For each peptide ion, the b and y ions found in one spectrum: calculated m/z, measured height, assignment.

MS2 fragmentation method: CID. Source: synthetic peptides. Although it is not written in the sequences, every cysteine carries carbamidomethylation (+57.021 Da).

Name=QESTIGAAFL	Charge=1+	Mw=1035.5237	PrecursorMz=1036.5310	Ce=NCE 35
m/z	RelativeIntensity	Ion
345.140	3	b3
350.207	1	y3
421.245	1	y4
446.188	3	b4
478.266	14	y5
559.272	18	b5
591.350	21	y6
616.294	3	b6
687.331	18	b7
692.398	10	y7
758.368	60	b8
779.430	14	y8
905.436	100	b9
908.472	1	y9

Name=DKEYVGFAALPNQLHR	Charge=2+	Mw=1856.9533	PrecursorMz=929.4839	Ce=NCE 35
m/z	RelativeIntensity	Ion
312.178	2	y2
373.172	4	b3
425.262	3	y3
491.237	2	b9(2+)
510.291	2	y9(2+)
536.235	3	b4
553.320	3	y4
596.306	2	b11(2+)
612.336	2	y11(2+)
635.304	13	b5
653.327	2	b12(2+)
661.870	4	y12(2+)
667.363	4	y5
692.325	6	b6
743.402	8	y13(2+)
764.416	100	y6
773.899	10	b14(2+)
807.923	8	y14(2+)
839.393	18	b7
842.428	6	b15(2+)
871.970	44	y15(2+)
877.500	40	y7
910.430	33	b8
948.537	42	y8
981.468	15	b9
1019.574	41	y9
1094.552	56	b10
1166.643	16	y10
1223.664	76	y11
1305.647	3	b12
1322.733	18	y12
1433.706	2	b13
1485.796	9	y13
1546.790	4	b14
1614.839	3	y14
1683.849	11	b15

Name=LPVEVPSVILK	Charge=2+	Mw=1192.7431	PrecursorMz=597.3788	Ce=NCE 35
m/z	RelativeIntensity	Ion
211.144	6	b2
260.197	5	y2
280.194	1	y5(2+)
310.213	5	b3
373.281	3	y3
378.255	1	y7(2+)
439.255	11	b4
472.349	1	y4
492.310	5	y9(2+)
538.324	17	b5
540.837	100	y10(2+)
559.381	2	y5
635.376	1	b6
656.434	52	y6
722.408	1	b7
755.503	24	y7
821.477	5	b8
884.545	34	y8
934.561	9	b9
983.614	28	y9
1047.645	4	b10
1080.666	2	y10